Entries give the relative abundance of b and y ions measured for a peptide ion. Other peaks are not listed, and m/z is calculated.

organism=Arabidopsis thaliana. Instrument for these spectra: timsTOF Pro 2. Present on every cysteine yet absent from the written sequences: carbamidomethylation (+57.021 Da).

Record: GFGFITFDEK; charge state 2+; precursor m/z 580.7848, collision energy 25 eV
276.155 98 y2
409.187 61 b4
639.298 78 y5
752.383 100 y6
899.451 84 y7
956.472 75 y8

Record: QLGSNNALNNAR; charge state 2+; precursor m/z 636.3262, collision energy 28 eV
246.156 60 y2
474.242 61 y4
500.246 98 b5
587.326 25 y5
614.289 83 b6
658.363 34 y6
772.406 34 y7
798.410 58 b8
886.449 68 y8
973.481 38 y9
1030.502 100 y10
1143.587 51 y11

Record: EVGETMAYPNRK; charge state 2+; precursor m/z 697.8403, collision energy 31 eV
415.182 33 b4
514.310 59 y4
516.230 51 b5
647.271 61 b6
677.373 49 y5
718.308 77 b7
748.410 58 y6
879.451 83 y7
881.371 54 b8
980.498 100 y8

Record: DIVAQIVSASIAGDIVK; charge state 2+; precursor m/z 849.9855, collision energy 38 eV
399.224 62 b4
474.292 77 y4
527.282 83 b5
531.314 47 y5
602.351 76 y6
640.366 74 b6
739.435 18 b7
802.467 65 y8
873.504 59 y9
897.504 83 b9
960.536 90 y10
1059.604 91 y11
1172.688 60 y12
1300.747 100 y13

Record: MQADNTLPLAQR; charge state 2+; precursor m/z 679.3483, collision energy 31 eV
260.106 88 b2
374.215 89 y3
560.213 42 b5
584.352 100 y5
661.261 54 b6
697.436 27 y6
774.345 51 b7
798.483 43 y7
912.526 57 y8
984.482 75 b9
1027.553 14 y9
1098.590 38 y10

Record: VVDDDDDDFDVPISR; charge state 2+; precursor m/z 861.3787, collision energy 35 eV
262.151 28 y2
314.171 45 b3
375.235 56 y3
429.198 42 b4
472.288 100 y4
544.225 23 b5
571.356 31 y5
659.252 25 b6
686.383 30 y6
774.279 36 b7
833.452 23 y7
889.306 16 b8
948.479 40 y8
1036.374 26 b9
1063.505 25 y9
1151.401 14 b10
1250.469 26 b11
1293.559 18 y11
1408.586 26 y12
1523.613 7 y13